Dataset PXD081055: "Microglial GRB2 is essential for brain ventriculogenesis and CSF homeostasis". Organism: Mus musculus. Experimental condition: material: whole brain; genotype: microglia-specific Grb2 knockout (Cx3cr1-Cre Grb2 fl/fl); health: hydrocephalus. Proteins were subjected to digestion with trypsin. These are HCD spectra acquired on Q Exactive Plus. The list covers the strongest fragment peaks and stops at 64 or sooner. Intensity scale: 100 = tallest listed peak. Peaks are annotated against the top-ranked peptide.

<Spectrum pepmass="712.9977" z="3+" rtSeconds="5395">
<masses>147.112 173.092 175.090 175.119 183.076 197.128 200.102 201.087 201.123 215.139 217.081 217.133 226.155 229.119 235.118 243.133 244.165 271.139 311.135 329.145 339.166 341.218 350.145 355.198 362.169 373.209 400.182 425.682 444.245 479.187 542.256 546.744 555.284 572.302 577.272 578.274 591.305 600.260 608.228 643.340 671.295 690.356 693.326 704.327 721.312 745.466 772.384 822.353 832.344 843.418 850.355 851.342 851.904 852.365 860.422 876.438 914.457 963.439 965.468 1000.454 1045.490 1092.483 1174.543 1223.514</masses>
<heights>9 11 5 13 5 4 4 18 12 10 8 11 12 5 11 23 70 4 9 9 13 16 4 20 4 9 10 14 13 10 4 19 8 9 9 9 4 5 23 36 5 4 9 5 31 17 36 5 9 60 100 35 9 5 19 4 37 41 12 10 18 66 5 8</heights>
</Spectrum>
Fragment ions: 147.112 is y1 | 244.165 is y2 | 373.209 is y3 | 444.245 is y4 | 572.302 is y5 | 643.340 is y6 | 772.384 is y7 | 843.418 is y8 | 914.457 is y9 | 1045.490 is y10 | 1174.543 is y11 | 235.118 is b2 | 350.145 is b3 | 479.187 is b4 | 608.228 is b5 | 721.312 is b6 | 850.355 is b7 | 425.682 is b7^2 | 963.439 is b8 | 1092.483 is b9 | 546.744 is b9^2 | 1223.514 is b10 | 226.155 is y2-H2O | 355.198 is y3-H2O | 832.344 is b7-H2O | 173.092 is AE-CO internal | 183.076 is AE-H2O internal | 200.102 is AQ internal | 201.087 is AE internal | 215.139 is EL-CO internal | 243.133 is EL internal | 271.139 is AQA internal | 311.135 is EAQ-H2O internal | 329.145 is EAQ internal | 400.182 is AEAQ internal
Assignment: PHDEELEIEMAAEAQAEPK [99%]
Modifications: none
Chemical formula: C90H141N23O35S
Calculated monoisotopic mass: 2135.9681 Da
Mass error: +1.5 ppm
Cleavages seen: 17 of 18
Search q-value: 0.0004
Species: Mus musculus
Measured neutral mass: 2135.971 Da